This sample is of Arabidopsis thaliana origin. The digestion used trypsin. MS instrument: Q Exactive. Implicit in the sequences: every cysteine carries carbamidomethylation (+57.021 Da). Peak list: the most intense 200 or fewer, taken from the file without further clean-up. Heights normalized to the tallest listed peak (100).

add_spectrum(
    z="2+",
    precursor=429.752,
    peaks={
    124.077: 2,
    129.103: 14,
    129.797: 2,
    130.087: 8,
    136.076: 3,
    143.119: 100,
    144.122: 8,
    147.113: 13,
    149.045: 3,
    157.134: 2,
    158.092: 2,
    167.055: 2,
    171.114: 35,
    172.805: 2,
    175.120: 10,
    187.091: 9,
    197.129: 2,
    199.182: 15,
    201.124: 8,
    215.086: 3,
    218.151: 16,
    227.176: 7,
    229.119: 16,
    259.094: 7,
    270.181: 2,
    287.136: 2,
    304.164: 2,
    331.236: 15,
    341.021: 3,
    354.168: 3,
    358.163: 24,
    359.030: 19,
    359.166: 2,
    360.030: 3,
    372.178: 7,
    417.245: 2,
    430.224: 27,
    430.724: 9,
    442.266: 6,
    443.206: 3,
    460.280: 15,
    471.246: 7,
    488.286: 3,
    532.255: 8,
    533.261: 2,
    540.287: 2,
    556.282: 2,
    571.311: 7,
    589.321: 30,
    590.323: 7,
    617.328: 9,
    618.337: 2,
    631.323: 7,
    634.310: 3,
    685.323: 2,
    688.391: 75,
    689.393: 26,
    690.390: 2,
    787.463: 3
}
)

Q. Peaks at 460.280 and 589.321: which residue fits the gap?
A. With a residue mass of 129.043, glutamate (E) matches the gap of 129.041.

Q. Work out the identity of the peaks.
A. 147.113 [y1], 218.151 [y2], 331.236 [y3], 460.280 [y4], 589.321 [y5], 688.391 [y6], 787.463 [y7], 171.114 [b2], 270.181 [b3], 129.103 [y1-H2O], 130.087 [y1-NH3], 201.124 [y2-NH3], 442.266 [y4-H2O], 571.311 [y5-H2O], 143.119 [a2], 229.119 [int(VE)], 259.094 [int(EE)], 354.168 [int(EEL-H2O)], 358.163 [int(VEE)], 372.178 [int(EEL)], 471.246 [int(VEEL)], 144.122 [a2 M+1], 359.166 [int(VEE) M+1], 590.323 [y5 M+1], 689.393 [y6 M+1], 690.390 [y6 M+2]

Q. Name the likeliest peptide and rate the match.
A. AVVEELAK (prob. 0.99)

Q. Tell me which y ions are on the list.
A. y1, y2, y3, y4, y5, y6 and y7.

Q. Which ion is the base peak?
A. The m/z 143.119 peak is a2, meaning the first 2 residues (AV), charge 1+, minus CO.